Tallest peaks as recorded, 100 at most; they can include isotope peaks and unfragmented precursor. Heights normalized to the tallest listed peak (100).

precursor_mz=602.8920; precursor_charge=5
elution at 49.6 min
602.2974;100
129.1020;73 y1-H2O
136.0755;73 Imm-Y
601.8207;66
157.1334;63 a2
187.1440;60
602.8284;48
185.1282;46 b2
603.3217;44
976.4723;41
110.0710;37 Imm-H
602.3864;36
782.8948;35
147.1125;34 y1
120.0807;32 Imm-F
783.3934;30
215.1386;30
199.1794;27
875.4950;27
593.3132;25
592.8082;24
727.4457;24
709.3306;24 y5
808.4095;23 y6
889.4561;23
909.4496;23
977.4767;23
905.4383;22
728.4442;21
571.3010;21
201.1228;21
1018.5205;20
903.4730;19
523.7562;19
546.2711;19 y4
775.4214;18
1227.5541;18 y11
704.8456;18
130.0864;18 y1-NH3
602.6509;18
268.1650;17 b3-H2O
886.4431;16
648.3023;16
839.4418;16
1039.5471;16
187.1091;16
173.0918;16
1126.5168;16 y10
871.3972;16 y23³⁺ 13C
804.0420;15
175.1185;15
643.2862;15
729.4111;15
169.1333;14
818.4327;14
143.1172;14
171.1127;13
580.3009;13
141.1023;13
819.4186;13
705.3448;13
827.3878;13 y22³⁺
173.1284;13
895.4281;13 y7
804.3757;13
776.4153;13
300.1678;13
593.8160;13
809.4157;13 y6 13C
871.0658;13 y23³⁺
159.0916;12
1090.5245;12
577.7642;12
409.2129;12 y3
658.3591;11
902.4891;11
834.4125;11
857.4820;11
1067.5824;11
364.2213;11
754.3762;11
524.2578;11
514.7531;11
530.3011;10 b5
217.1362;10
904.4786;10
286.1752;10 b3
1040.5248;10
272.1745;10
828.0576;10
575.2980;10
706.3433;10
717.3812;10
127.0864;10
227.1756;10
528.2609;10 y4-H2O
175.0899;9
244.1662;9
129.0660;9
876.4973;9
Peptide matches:
#1 LATLMATEEGRPHFEVTSGSSVYHFDK via the M+1 peak | fair, 65%
#2 LATLMATEEGR(cit)PHFEVTSGSSVYHFDK | speculative, 20%

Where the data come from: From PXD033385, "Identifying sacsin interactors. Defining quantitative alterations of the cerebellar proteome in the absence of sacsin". Species listed for the study: Homo sapiens and Mus musculus. Sample details: strain: C57BL/6; material: cerebellum; genotype: Sacs knockout; extract: whole tissue lysate (8 M urea); method: Orbitrap Exploris 480. Peptides were produced with trypsin as the protease. The data were collected using HCD fragmentation.